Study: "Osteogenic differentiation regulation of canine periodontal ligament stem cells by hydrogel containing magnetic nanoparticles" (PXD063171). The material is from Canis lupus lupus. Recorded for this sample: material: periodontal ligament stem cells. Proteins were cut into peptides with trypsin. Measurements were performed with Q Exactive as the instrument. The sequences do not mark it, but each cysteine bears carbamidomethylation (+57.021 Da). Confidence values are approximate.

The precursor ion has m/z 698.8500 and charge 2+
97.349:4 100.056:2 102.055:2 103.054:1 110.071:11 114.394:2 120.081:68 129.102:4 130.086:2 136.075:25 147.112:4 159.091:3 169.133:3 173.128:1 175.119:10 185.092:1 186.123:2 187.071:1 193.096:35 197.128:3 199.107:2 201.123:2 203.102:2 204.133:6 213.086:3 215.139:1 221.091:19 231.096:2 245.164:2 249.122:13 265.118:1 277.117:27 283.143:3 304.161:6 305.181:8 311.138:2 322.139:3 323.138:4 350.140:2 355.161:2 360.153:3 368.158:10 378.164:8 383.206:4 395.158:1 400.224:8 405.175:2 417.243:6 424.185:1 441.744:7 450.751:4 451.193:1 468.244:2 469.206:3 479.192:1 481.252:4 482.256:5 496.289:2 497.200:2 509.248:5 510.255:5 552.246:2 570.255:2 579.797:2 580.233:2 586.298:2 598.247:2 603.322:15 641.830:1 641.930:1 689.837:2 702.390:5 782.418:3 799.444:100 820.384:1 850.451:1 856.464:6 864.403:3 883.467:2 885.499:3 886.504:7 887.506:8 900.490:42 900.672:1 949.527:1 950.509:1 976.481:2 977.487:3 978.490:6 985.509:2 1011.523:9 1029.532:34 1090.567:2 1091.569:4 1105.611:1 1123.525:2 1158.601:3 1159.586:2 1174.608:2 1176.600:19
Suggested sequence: GYFETPVWIER
Estimated confidence: 99%
Close rivals: none in contention
Modified residues: none
Formula: C67H93N15O18
Calculated monoisotopic mass: 1395.6823 Da
Error: +2.3 ppm
Cleavages seen: 9 of 10
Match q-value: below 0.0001
Protein: Neutral alpha-glucosidase AB (GANAB, A0A8C0MBF0)
Residues: 903-913
Taxon: Canis lupus
Measured neutral mass: 1395.685 Da
Order not shown by the fragments: G1-Y2
Assignments:
ion	m/z
y1	175.119
y2	304.161
y3	417.243
y4	603.322
y5	702.390
y6	799.444
y6(2+)	400.224
y7	900.490
y7(2+)	450.751
y8	1029.532
y9	1176.600
b2	221.091
b3	368.158
b4	497.200
b5	598.247
y4-NH3	586.298
y6-NH3	782.418
y7-NH3	883.467
y7-H2O(2+)	441.744
y8-H2O	1011.523
y9-H2O(2+)	579.797
b4-H2O	479.192
b5-H2O	580.233
a2	193.096
a4	469.206
a5	570.255
precursor-H2O(2+)	689.837
int(PV-CO)	169.133
int(PV)	197.128
int(TP)	199.107
int(ET-CO)	203.102
int(ET-H2O)	213.086
int(ET)	231.096
int(FE-CO)	249.122
int(FE)	277.117
int(YF-CO)	283.143
int(YF)	311.138
int(FET-H2O)	360.153
int(FET)	378.164
int(PVW)	383.206
int(PVWI)	496.289
Imm-E	102.055
Imm-F	120.081
Imm-Y	136.075
Imm-W	159.091